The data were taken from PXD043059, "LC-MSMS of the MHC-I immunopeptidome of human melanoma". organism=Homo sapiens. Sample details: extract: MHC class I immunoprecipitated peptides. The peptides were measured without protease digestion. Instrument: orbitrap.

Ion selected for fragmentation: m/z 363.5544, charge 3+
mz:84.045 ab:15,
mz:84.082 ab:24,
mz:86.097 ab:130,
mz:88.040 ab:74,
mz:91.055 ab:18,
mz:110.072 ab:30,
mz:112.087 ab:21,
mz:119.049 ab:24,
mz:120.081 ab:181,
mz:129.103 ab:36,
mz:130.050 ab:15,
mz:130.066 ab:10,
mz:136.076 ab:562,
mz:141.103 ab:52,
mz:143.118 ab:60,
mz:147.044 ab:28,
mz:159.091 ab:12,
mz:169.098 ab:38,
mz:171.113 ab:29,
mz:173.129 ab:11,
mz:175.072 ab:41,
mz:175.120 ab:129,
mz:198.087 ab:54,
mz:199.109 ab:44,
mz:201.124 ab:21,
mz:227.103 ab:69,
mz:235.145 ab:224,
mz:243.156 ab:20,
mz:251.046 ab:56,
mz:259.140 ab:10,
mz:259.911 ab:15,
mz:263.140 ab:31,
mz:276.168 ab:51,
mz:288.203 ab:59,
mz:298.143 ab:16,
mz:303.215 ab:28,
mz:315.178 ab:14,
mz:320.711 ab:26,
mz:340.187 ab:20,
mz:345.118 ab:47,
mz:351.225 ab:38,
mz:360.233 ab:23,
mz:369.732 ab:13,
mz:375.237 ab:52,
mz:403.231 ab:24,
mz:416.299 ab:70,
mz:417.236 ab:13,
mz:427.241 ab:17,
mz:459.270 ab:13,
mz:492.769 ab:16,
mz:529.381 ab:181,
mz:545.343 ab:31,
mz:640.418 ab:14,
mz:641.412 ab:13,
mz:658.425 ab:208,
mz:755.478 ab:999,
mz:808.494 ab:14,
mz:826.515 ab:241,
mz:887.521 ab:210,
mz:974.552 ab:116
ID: YVAPELLKR (secure)
Modifications: none
Chemical formula: C51H85N13O13
Intensity explained: 69%
Bonds covered: 7 of 8
Protein's organism: Homo sapiens
Measured neutral mass: 1087.641 Da
Order not shown by the fragments: Y1-V2
Peak assignments:
- y(1), 175.120
- y(2), 303.215
- y(3), 416.299
- y(4), 529.381
- y(5), 658.425
- y(6), 755.478
- y(7), 826.515
- b(2), 263.140
- y(5)-H2O, 640.418
- y(5)-H2O 2+, 320.711
- y(6)-NH3 2+, 369.732
- a(2), 235.145
- int AP-CO, 141.103
- int VA-CO, 143.118
- int AP, 169.098
- int VA, 171.113
- int PE-CO, 199.109
- int PE, 227.103
- int PEL, 340.187
- Imm-E-H2O, 84.045
- Imm-K-NH3, 84.082
- Imm-L/I, 86.097
- Imm-R-NH3, 112.087
- Imm-Y, 136.076